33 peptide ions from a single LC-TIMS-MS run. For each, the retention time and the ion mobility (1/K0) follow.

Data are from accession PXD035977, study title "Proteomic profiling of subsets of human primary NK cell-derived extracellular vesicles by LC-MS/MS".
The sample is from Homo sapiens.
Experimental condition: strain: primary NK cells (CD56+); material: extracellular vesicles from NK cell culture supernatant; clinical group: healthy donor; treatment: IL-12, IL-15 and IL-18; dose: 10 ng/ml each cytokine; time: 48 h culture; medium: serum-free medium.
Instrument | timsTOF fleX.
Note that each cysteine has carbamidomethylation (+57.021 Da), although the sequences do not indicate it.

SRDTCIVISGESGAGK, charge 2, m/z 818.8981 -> 1/K0 1.021, RT 11.8 min
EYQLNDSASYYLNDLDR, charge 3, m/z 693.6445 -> 1/K0 0.937, RT 37.7 min
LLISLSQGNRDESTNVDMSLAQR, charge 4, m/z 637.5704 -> 1/K0 0.887, RT 32.6 min
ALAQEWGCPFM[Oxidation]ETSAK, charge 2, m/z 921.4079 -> 1/K0 1.097, RT 29.7 min
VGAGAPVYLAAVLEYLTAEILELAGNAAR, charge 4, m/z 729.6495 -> 1/K0 1.008, RT 66.1 min
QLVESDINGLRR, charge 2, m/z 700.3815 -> 1/K0 1.016, RT 17.7 min
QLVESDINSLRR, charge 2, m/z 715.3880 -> 1/K0 1.026, RT 18.5 min
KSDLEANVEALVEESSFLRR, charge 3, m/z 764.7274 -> 1/K0 1.025, RT 46.8 min
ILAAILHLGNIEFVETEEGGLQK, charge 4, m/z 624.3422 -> 1/K0 0.900, RT 51.0 min
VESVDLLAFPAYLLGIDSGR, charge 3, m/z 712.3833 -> 1/K0 0.982, RT 64.4 min
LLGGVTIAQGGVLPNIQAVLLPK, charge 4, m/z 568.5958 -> 1/K0 0.882, RT 57.9 min
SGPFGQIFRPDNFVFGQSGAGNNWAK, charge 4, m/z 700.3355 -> 1/K0 0.937, RT 47.2 min
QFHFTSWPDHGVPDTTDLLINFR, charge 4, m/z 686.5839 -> 1/K0 0.865, RT 47.9 min
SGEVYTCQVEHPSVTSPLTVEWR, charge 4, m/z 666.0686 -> 1/K0 0.939, RT 34.0 min
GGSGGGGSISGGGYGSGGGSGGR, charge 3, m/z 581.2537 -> 1/K0 0.863, RT 8.6 min
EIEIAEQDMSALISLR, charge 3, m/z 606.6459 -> 1/K0 0.878, RT 50.4 min
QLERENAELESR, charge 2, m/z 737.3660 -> 1/K0 0.991, RT 9.3 min
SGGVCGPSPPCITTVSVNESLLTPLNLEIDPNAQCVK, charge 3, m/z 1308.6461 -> 1/K0 1.220, RT 55.8 min
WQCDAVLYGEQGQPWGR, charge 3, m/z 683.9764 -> 1/K0 0.948, RT 33.1 min
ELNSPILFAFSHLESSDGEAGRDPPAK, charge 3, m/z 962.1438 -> 1/K0 1.147, RT 44.6 min
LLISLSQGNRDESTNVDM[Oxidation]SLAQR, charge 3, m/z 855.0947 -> 1/K0 0.946, RT 28.7 min
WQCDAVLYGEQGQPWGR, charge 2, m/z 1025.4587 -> 1/K0 1.155, RT 33.1 min
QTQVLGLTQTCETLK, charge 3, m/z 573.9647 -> 1/K0 0.864, RT 26.7 min
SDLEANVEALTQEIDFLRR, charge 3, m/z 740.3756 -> 1/K0 0.981, RT 56.1 min
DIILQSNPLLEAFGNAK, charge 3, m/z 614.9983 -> 1/K0 0.891, RT 55.3 min
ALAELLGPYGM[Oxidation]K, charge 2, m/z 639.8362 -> 1/K0 0.954, RT 31.5 min
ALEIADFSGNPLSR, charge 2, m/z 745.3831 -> 1/K0 0.992, RT 37.6 min
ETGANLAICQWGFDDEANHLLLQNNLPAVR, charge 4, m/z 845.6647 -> 1/K0 1.006, RT 51.6 min
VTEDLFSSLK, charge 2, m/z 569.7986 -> 1/K0 0.875, RT 30.9 min
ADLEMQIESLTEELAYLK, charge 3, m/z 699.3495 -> 1/K0 0.949, RT 61.4 min
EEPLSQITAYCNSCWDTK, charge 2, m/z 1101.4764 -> 1/K0 1.209, RT 34.6 min
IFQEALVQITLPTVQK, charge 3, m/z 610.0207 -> 1/K0 0.886, RT 47.2 min
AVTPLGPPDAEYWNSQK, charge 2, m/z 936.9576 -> 1/K0 1.115, RT 31.5 min